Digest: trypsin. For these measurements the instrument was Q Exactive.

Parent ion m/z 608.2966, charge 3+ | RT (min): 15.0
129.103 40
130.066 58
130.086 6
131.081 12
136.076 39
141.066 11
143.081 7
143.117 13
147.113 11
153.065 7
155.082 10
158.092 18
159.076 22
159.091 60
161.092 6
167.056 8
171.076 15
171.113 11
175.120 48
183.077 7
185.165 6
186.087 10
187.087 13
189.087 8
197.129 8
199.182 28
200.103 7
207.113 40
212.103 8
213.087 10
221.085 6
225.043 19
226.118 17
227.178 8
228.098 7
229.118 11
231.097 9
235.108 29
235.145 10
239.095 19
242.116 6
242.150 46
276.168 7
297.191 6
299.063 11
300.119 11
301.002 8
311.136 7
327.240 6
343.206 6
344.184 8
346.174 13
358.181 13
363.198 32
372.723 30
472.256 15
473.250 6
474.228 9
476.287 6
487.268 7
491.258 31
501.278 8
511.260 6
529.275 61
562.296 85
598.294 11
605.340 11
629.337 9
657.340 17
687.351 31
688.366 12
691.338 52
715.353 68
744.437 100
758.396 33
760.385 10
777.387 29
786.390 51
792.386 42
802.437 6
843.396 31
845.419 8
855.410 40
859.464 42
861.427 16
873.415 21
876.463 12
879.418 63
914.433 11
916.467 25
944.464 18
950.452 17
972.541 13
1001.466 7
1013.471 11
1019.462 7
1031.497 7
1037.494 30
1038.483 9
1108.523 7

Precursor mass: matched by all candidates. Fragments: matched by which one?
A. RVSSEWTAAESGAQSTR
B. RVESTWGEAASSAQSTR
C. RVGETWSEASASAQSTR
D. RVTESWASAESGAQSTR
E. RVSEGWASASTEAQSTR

Result: E, RVSEGWASASTEAQSTR. b and y ions matched to peaks: 6 for A, 6 for B, 5 for C, 5 for D and 21 for E.

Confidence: very strong, 99%
Labelled peaks:
  175.120 y1
  276.168 y2
  363.198 y3
  491.258 y4
  562.296 y5
  691.338 y6
  346.174 y6(2+)
  792.386 y7
  879.418 y8
  950.452 y9
  1037.494 y10
  1108.523 y11
  343.206 b3
  472.256 b4
  529.275 b5
  715.353 b6
  358.181 b6(2+)
  786.390 b7
  873.415 b8
  944.464 b9
  1031.497 b10
  158.092 y1-17
  473.250 y4-18
  474.228 y4-17
  511.260 b5-18
  855.410 b8-18
  1013.471 b10-18
  501.278 a5
  758.396 a7
  916.467 a9
  131.081 internal AS-28
  141.066 internal AS-18
  159.076 internal AS
  161.092 internal ST-28
  171.076 internal ST-18
  189.087 internal ST
  200.103 internal AQ
  213.087 internal TE-18
  231.097 internal TE
  159.091 immonium W